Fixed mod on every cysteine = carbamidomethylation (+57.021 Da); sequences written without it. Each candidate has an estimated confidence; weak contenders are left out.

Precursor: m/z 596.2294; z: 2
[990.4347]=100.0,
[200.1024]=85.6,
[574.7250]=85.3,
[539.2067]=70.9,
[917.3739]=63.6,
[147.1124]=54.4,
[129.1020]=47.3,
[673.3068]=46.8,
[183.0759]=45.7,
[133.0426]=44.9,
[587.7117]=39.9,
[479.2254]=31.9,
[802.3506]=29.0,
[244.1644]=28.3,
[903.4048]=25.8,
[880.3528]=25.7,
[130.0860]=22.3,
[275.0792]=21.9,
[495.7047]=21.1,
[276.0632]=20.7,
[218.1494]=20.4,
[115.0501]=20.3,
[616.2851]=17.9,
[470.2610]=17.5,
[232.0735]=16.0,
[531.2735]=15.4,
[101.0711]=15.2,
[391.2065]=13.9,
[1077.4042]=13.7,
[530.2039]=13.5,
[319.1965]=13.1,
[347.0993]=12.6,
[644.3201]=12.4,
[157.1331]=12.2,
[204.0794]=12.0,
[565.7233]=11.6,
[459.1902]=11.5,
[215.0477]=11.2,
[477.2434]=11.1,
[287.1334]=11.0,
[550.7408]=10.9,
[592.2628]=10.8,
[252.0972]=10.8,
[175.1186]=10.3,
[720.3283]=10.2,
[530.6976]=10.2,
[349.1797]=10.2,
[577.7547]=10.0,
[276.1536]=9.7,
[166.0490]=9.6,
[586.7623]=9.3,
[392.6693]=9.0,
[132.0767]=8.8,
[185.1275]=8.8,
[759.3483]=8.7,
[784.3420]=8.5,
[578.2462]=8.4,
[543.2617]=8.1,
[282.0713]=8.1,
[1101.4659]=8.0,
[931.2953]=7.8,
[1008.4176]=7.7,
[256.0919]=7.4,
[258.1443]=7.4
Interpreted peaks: 147.1124 is y1, 218.1494 is y2, 319.1965 is y3, 479.2254 is y4, 616.2851 is y5, 673.3068 is y6, 802.3506 is y7, 917.3739 is y8, 459.1902 is y8^2, 1077.4042 is y9, 539.2067 is y9^2, 115.0501 is b1, 275.0792 is b2, 129.1020 is y1-18, 130.0860 is y1-17, 784.3420 is y7-18, 392.6693 is y7-18^2, 530.2039 is y9-18^2, 530.6976 is y9-17^2, 587.7117 is precursor-17^2, 133.0426 is imm C(cam)
Top hit: (+43.01)-ACDEGHCTAK, 99%
Modified residues: carbamylation on the N-terminus; Elemental formula: C44H70N16O19S2; Calculated mass: 1190.4445 Da; Precursor error: -0.2 ppm; Share of listed intensity explained: 43%; Observed mass: 1190.444 Da; Residues whose order the peaks leave open: none

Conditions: Sampled organism(s): Homo sapiens. Sample details: material: primary fallopian tube epithelial cells. Enzymatic digestion was performed using trypsin. Fragmentation | HCD.